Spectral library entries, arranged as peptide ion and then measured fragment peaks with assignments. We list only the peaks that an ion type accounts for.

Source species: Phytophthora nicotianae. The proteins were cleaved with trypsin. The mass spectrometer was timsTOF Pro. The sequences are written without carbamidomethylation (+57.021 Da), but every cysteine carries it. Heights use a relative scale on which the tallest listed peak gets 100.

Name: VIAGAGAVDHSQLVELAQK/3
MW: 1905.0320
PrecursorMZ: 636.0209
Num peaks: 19
341.218 1 b4
346.210 1 y3
588.333 2 y5
687.413 1 y6
800.491 2 y7
1106.574 2 b12
1152.648 3 y10
1267.672 3 y11
1348.697 1 y12-H2O
1366.738 3 y12
1437.785 2 y13
1476.758 2 y14-H2O
1494.784 14 y14
1565.814 4 y15
1604.863 2 y16-H2O
1622.854 28 y16
1675.867 5 y17-H2O
1693.891 100 y17
1806.965 10 y18
Estimated confidence: confident

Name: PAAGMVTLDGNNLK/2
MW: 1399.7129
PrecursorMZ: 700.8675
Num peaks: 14
400.202 1 a5
428.195 4 b5
499.275 1 a6
527.266 4 b6
545.308 3 y5
660.337 4 y6
773.413 4 y7
874.466 15 y8
973.537 8 y9
1104.577 3 y10
1161.600 7 y11
1232.639 5 y12
1254.604 2 b13
1400.720 100 prec
Estimated confidence: confident

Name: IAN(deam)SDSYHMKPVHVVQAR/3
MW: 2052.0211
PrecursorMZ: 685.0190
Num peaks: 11
572.358 2 y5
651.366 2 y11^2+
709.416 3 y6
905.530 9 y8
934.964 2 y16^2+
1551.814 2 y13
1679.846 2 b15
1753.867 6 y15
1868.901 4 y16
1939.955 20 y17
2053.028 100 prec
Estimated confidence: fairly confident

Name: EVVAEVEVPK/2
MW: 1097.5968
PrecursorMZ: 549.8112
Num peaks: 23
201.125 3 a2
226.156 1 y2-H2O
229.119 2 b2
244.168 7 y2
300.157 5 internal VAE
310.177 6 b3-H2O
328.189 3 b3
358.163 2 internal EVE
455.255 2 y4-NH3
457.231 2 internal EVEV
472.278 7 y4
510.258 3 b5-H2O
528.268 21 b5
571.346 21 y5
609.331 2 b6-H2O
627.336 9 b6
682.379 4 y6-H2O
700.390 48 y6
738.370 2 b7-H2O
753.411 2 y7-H2O
756.381 3 b7
771.427 100 y7
870.496 71 y8
Estimated confidence: confident

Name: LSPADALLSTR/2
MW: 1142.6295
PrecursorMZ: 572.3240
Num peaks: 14
284.126 1 internal PAD
363.203 3 y3
468.248 2 internal PADAL
476.290 9 y4
581.330 1 internal PADALL
589.373 15 y5
660.404 13 y6
775.435 39 y7
829.452 1 y8-NH3
846.472 33 y8
925.508 3 y9-H2O
943.524 100 y9
1012.540 1 y10-H2O
1030.559 23 y10
Estimated confidence: confident